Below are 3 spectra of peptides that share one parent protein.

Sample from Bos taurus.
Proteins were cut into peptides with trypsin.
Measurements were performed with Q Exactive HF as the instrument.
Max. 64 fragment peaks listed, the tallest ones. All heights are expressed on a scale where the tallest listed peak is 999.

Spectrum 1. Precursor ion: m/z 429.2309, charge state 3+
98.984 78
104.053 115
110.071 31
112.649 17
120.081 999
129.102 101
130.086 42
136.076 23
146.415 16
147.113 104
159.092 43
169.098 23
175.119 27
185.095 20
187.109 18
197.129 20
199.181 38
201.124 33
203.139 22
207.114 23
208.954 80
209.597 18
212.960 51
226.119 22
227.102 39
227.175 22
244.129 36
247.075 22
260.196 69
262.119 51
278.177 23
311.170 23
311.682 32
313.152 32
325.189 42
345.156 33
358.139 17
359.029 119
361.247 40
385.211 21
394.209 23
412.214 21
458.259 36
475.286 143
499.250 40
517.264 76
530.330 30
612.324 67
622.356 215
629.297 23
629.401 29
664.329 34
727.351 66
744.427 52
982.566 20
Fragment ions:
immonium F: 120.081
y(1)-18: 129.102
y(1)-17: 130.086
y(1): 147.113
int(VS-18): 169.098
int(VS): 187.109
b(2)-18: 226.119
b(2)-17: 227.102
b(2): 244.129
y(2): 260.196
int(FN): 262.119
y(5)^2: 311.682
b(3)-18: 325.189
y(3): 361.247
y(6)^2: 385.211
b(4)-18: 412.214
y(4)-17: 458.259
y(4): 475.286
b(5)-18: 499.250
b(5): 517.264
y(5): 622.356
b(6): 664.329
Top candidate: DKVSSFFNTLK
Estimated probability: 0.99
Close rivals: none

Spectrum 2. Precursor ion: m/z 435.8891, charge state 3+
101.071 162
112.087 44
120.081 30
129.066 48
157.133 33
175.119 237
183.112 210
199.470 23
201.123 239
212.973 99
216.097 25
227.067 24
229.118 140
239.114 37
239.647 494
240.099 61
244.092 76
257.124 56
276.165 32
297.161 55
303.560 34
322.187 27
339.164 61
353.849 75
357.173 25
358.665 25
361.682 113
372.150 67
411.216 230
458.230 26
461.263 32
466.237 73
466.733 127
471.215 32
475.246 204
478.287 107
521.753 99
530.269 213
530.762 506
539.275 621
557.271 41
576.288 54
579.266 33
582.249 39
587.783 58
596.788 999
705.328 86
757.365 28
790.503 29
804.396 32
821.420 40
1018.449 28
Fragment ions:
immonium Q: 101.071
immonium R-17: 112.087
immonium F: 120.081
y(1): 175.119
a(2): 201.123
int(DQ-28): 216.097
b(2): 229.118
y(3)^2: 239.647
int(DQ): 244.092
int(QQ): 257.124
y(4)^2: 297.161
b(3)-18: 339.164
b(3): 357.173
y(5)^2: 361.682
int(DQQ): 372.150
y(6)^2: 411.216
y(3)-17: 461.263
y(7)-18^2: 466.237
y(7)-17^2: 466.733
y(7)^2: 475.246
y(3): 478.287
y(8)-18^2: 530.269
y(8)-17^2: 530.762
y(8)^2: 539.275
b(9)-18^2: 557.271
y(4)-17: 576.288
y(9)-18^2: 587.783
y(9)^2: 596.788
y(5)-17: 705.328
y(6)-17: 804.396
y(6): 821.420
Top candidate: LDQQVEDFRR
Estimated probability: 0.99
Close rivals: none

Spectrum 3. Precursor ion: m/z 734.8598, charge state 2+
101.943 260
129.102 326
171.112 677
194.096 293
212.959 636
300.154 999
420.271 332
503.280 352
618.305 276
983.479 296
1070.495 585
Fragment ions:
y(1)-18: 129.102
b(2): 171.112
b(3): 300.154
y(4): 503.280
y(5): 618.305
y(9): 1070.495
Top candidate: LGEVSTYTDDLQK
Estimated probability: 0.99
Close rivals: none

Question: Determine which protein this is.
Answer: Apolipoprotein A-IV (APOA4, Q32PJ2).

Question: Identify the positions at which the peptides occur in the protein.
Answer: LGEVSTYTDDLQK (66-78), LDQQVEDFRR (296-305), DKVSSFFNTLK (349-359).

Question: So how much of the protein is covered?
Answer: Of the 380 residues in the protein, the peptides cover 34, or 9%.